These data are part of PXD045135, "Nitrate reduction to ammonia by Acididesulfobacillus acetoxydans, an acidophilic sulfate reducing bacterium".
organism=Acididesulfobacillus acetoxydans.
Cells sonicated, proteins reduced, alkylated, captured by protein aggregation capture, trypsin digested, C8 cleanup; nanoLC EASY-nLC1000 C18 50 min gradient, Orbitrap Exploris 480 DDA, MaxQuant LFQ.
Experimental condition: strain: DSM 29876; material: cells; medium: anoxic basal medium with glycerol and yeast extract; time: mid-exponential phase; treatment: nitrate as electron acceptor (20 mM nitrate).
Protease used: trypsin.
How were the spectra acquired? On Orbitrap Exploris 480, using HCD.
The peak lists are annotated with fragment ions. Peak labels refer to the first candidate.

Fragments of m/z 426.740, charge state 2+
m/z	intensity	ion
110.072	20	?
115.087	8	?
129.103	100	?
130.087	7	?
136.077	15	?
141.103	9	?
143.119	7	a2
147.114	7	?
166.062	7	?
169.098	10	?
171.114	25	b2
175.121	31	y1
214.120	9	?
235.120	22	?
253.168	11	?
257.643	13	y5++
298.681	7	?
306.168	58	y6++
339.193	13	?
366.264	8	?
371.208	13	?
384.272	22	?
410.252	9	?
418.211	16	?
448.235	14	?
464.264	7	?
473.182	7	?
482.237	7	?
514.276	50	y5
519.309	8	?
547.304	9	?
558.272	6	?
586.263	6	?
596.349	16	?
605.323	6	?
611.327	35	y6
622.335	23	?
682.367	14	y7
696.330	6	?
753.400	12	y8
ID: VAAPPAGNR
Conf.: secure
Molecular formula: C36H61N13O11
Share of listed intensity explained: 36%
Bonds covered: 5 of 8
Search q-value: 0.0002
Organism: Acididesulfobacillus acetoxydans
Residues the ladder does not order: P5-N8